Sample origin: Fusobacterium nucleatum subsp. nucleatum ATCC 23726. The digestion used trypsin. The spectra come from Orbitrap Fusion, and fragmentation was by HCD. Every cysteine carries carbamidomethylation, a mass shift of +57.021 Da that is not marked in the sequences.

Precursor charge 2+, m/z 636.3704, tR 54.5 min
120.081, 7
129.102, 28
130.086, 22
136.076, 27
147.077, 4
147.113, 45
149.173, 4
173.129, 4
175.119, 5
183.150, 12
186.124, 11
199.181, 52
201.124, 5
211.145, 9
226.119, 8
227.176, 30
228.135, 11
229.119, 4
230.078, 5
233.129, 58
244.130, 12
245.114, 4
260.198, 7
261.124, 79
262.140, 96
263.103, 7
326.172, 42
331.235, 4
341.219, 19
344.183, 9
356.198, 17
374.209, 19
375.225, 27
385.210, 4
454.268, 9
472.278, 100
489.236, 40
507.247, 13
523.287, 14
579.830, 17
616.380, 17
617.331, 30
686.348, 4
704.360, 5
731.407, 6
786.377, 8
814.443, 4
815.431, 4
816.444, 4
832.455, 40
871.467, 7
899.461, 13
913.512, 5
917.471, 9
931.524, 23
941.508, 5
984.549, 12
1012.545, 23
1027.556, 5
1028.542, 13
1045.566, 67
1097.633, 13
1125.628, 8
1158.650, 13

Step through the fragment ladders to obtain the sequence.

The precursor ion at m/z 636.3704 carries charge 2+, so its neutral mass is 1270.726 Da.

y ions: C-terminus first, starting mass water plus a proton (19.018):
y1 147.113: +128.095 = K
y2 260.198: +113.085 = L/I
y3 331.235: +71.037 = A
y5 616.380: +285.145 = a gap, perhaps E + R, or V + W
y6 731.407: +115.027 = D
y7 832.455: +101.048 = T
y8 931.524: +99.069 = V
y9 1045.566: +114.042 = N
y10 1158.650: +113.084 = L/I
The gap from the last y ion to the whole peptide (MH+) is 113.08, which corresponds to L/I

Reading from the N-terminal end, the b series starts at a proton (1.007):
b2 227.176: +226.169 = possibly L/I + L/I
b3 341.219: +114.043 = N
b 941.508: +600.289 = an unassigned stretch
b 1012.545: +71.037 = A
b 1125.628: +113.083 = L/I
Delta mass, final b ion to full peptide (MH+ minus water): 128.09 = K

Sequence with mass gaps: LLNVTD<gap 285.145>ALK. Each L may be isoleucine.

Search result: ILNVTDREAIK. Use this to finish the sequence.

RE accounts for the 285.145 gap (calc. 285.144).
Calculated mass 1270.725 Da; observed 1270.726 Da.

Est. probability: 99%
Assigned peaks: [(1045.566, "y9+"), (199.181, "a2+"), (147.113, "y1+"), (832.455, "y7+"), (227.176, "b2+"), (129.102, "y1-H2O+"), (931.524, "y8+"), (1012.545, "b9+"), (130.086, "y1-NH3+"), (341.219, "b3+"), (616.380, "y5+"), (579.830, "y10++"), (523.287, "y9++"), (1028.542, "y9-NH3+"), (1097.633, "a10+"), (1158.650, "y10+"), (984.549, "a9+"), (1125.628, "b10+"), (260.198, "y2+"), (731.407, "y6+"), (1027.556, "y9-H2O+"), (941.508, "b8+"), (913.512, "y8-H2O+"), (815.431, "y7-NH3+"), (814.443, "y7-H2O+"), (331.235, "y3+")]